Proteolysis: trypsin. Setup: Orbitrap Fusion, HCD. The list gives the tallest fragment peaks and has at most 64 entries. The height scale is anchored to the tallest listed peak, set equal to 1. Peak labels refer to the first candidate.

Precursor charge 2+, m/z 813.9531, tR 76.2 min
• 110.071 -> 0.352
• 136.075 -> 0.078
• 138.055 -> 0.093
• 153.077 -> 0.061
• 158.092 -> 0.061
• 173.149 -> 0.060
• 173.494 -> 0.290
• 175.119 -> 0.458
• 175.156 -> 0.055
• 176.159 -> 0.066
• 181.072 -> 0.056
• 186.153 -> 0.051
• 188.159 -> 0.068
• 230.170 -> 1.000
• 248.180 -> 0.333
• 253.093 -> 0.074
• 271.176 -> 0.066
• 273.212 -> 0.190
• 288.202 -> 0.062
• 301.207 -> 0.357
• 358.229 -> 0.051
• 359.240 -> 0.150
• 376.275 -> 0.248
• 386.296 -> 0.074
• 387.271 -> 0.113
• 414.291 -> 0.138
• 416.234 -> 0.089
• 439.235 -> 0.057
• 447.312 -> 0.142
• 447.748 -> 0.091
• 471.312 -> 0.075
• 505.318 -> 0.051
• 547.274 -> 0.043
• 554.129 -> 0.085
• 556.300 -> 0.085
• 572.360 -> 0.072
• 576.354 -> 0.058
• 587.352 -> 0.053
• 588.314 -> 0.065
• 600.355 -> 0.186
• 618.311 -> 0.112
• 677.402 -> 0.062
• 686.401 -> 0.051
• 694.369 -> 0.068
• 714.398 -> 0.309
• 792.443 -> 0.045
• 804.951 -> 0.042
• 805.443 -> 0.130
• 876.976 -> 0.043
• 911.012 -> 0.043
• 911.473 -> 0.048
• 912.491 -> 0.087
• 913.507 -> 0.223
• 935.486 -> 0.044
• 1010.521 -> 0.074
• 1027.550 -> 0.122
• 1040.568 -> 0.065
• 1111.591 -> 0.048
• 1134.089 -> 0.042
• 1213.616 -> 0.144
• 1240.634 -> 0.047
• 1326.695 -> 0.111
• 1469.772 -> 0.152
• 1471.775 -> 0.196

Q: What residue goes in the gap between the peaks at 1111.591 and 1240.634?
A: Peak-to-peak difference 129.043; matches glutamate (E), residue mass 129.043.

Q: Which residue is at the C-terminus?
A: Arginine [R].

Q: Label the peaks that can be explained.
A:
y(1)+ +R	175.12
y(2)+ +L	288.20
y(3)+ +V	387.27
y(5)+ +AE	587.35
y(7)+ +AF	805.44
y(12)+	1326.70
b(1)+ +[TMT6plex]-A	301.21
b(8)+	1040.57
b(9)+ +A	1111.59
b(10)+ +E	1240.63
y(1)-NH3+	158.09
y(2)-NH3+	271.18
a(1)+	273.21
precursor-H2O++	804.95
Imm-Y	136.08
cleaved tag	230.17

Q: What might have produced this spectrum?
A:
  [TMT6plex]-AYSASLAFAEVLR	firm
Probably co-isolated: [TMT6plex]-GEMAPLK[TMT6plex]ENVSHVNDLAR [z=3] - y(3)+ 359.24, b(2)+ 416.23, b(3)+ 547.27, b(4)+ 618.31, y(8)+ 911.47